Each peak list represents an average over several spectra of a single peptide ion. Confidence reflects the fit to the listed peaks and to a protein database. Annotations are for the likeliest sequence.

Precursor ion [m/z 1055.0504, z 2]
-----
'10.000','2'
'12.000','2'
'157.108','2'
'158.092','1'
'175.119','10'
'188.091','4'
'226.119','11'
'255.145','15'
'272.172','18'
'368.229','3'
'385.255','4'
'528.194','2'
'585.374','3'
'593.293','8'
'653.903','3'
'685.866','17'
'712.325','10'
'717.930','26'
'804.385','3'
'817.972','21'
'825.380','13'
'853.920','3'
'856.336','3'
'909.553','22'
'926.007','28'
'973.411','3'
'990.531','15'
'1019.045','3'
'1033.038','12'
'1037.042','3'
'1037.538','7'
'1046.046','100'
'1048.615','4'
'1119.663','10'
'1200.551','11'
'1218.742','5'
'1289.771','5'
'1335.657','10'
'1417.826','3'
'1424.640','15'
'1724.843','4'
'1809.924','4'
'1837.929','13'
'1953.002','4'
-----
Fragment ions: y1 = 175.119, y2 = 272.172, y3 = 385.255, y5 = 585.374, y8 = 909.553, y12^2+ = 653.903, y13^2+ = 717.930, y15^2+ = 817.972, y17^2+ = 926.007, y18^2+ = 990.531, b9 = 973.411, b11 = 1200.551, b16 = 1724.843, b17 = 1837.929, y1-H2O = 157.108, y1-NH3 = 158.092, y2-NH3 = 255.145, y3-NH3 = 368.229, y10-NH3 = 1119.663, y11-NH3 = 1218.742, y12-NH3 = 1289.771, y13-NH3 = 1417.826, b5-H2O = 528.194, b8-H2O = 856.336, b15-H2O^2+ = 804.385, b16-H2O^2+ = 853.920, a17 = 1809.924, p-H2O^2+ = 1046.046, PQ internal = 226.119
Putative peptide: EESEAEQAVARPQVTVIPR (99%)
Calculated mass: 2108.0862 Da
Intensity explained: 76%
Bonds covered: 11 of 18
Source protein: Poly(A) polymerase I (pcnB, P0ABF1)
Stretches of unproven order: S3-E4, A5-E6, A8-V9, A10-R11, P12-V14, T15-V16

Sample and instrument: organism=Escherichia coli. The spectra were recorded with HCD fragmentation.